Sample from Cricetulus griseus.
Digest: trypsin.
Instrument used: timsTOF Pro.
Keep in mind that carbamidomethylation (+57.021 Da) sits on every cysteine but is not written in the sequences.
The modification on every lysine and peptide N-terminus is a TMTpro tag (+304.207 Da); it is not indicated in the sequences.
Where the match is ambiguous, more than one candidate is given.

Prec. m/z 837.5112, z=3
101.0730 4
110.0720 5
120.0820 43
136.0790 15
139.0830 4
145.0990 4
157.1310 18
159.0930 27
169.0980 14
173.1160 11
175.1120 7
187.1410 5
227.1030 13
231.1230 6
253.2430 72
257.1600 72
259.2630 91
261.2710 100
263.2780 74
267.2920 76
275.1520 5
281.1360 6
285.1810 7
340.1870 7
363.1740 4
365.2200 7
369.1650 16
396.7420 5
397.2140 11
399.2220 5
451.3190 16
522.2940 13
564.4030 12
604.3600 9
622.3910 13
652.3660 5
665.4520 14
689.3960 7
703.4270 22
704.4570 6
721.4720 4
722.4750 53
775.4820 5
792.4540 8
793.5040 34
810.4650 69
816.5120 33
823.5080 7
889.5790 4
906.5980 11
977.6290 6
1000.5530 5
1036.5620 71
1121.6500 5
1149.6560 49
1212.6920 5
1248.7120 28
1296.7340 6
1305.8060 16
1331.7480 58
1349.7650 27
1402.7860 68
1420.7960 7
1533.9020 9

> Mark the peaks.
y(1) +K: 451.3190
y(2) +L: 564.4030
y(3) +T: 665.4520
y(4) +G: 722.4750
y(5) +A: 793.5040
y(6) +I: 906.5980
y(7) +A: 977.6290
b(3) +AFV: 622.3910
b(5) +TS: 810.4650
b(7) +PE: 1036.5620
b(8) +I: 1149.6560
b(9) +V: 1248.7120
b(10) +T: 1349.7650
b(11) +A: 1420.7960
b(12) +L: 1533.9020
y(4)-H2O: 704.4570
y(6)-NH3: 889.5790
b(5)-H2O: 792.4540
b(10)-H2O: 1331.7480
b(11)-H2O: 1402.7860
a(8): 1121.6500
int(PE): 227.1030
int(PEI): 340.1870
imm F: 120.0820

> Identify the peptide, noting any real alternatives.
* AFVTSPEIVTALAIAGTLK, 99%

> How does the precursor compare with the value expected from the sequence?
The m/z should be 837.5078 in theory, so the error is +4.0 ppm.